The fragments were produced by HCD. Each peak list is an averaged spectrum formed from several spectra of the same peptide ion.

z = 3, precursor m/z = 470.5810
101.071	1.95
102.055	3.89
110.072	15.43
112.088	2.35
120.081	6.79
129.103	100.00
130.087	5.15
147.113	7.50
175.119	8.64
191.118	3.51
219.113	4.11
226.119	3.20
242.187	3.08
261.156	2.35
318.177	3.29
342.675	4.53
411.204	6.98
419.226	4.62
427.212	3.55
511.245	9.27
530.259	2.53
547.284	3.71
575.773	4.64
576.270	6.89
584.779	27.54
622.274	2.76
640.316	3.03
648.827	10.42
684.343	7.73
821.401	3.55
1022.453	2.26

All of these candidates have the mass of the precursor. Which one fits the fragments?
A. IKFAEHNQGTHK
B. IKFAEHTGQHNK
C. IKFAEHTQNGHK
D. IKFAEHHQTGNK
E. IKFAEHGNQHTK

The answer is IKFAEHHQTGNK, option D. Matched fragment ions of the b and y series: 9 for A, 10 for B, 9 for C, 13 for D and 9 for E.

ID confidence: confident
Identified fragments: {"129.103": "y(1)-H2O+", "584.779": "y(10)++", "110.072": "Imm-H", "648.827": "y(11)++", "511.245": "y(9)++", "684.343": "y(6)+", "147.113": "y(1)+", "411.204": "y(7)++", "576.270": "y(10)-NH3++", "120.081": "Imm-F", "130.087": "y(1)-NH3+", "575.773": "y(10)-H2O++", "419.226": "y(4)+", "342.675": "y(6)++", "219.113": "int(FA)", "102.055": "Imm-E", "547.284": "y(5)+", "821.401": "y(7)+", "191.118": "int(FA-CO)", "318.177": "y(3)+", "242.187": "b(2)+", "640.316": "y(11)-NH3++", "530.259": "y(5)-NH3+", "261.156": "y(2)+", "101.071": "Imm-Q"}